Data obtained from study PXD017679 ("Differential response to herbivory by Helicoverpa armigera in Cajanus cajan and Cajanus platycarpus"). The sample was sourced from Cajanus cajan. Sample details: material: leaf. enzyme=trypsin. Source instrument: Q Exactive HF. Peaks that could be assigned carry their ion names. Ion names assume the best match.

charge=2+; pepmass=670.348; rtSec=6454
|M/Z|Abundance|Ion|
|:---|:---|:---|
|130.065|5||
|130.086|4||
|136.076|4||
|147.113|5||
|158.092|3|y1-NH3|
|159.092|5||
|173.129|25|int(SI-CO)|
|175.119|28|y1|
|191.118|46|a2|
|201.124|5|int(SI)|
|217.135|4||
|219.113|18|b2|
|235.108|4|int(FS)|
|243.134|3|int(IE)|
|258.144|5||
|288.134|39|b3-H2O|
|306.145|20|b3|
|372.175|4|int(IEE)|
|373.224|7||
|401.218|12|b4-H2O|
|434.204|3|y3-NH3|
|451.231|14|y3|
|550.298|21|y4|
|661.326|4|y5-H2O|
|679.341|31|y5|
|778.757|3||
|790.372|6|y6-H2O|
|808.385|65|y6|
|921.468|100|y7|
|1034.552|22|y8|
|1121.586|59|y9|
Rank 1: AFSIIEEVFER
Estimated confidence: 99%
Not ruled out: none in contention
Mods: none | Formula: C62H94N14O19 | Calculated mass: 1338.6820 Da | Matched intensity: 93% | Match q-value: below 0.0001 | From protein: Histidine--tRNA ligase, cytoplasmic (KK1_016029, A0A151T3C3) | Observed mass: 1338.681 Da | Residues the ladder does not order: A1-F2, F9-E10